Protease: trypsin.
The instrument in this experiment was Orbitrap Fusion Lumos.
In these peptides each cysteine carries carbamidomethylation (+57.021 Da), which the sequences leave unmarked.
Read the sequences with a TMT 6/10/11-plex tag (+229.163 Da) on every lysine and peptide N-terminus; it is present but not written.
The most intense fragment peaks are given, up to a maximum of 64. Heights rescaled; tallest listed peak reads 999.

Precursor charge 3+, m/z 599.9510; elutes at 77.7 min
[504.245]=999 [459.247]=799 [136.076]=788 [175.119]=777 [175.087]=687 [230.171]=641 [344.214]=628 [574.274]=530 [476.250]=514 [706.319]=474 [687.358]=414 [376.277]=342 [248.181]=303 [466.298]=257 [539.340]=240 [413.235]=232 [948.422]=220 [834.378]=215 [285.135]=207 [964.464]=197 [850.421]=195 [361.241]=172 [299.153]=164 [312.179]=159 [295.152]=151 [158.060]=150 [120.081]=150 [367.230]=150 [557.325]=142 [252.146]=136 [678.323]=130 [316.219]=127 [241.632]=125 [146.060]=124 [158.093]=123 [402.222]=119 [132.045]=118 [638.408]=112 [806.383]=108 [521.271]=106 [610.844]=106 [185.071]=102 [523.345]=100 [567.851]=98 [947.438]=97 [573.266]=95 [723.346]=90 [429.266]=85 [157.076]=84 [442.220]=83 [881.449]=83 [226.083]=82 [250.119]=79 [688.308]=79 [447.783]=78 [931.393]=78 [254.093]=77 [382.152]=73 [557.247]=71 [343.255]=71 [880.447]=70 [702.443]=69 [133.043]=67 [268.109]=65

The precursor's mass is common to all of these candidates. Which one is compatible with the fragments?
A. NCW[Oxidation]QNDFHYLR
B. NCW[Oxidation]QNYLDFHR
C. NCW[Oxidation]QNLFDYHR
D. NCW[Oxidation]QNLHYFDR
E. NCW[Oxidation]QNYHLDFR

Option B.

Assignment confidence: 90%
Peaks accounted for: imm. F = 120.081 | imm. C(cam) = 133.043 | imm. Y = 136.076 | y1-NH3 = 158.093 | y1 = 175.119 | tag ion = 230.171 | internal-FH = 285.135 | y2-NH3 = 295.152 | y2 = 312.179 | a1 = 316.219 | b1 = 344.214 | y3-NH3 = 442.220 | y3 = 459.247 | a2 = 476.250 | b2 = 504.245 | y4-NH3 = 557.247 | y4 = 574.274 | a3 = 678.323 | y5 = 687.358 | b3-H2O = 688.308 | b3 = 706.319 | a4 = 806.383 | b4 = 834.378 | y6 = 850.421 | b5-NH3 = 931.393 | y7-NH3 = 947.438 | b5 = 948.422 | y7 = 964.464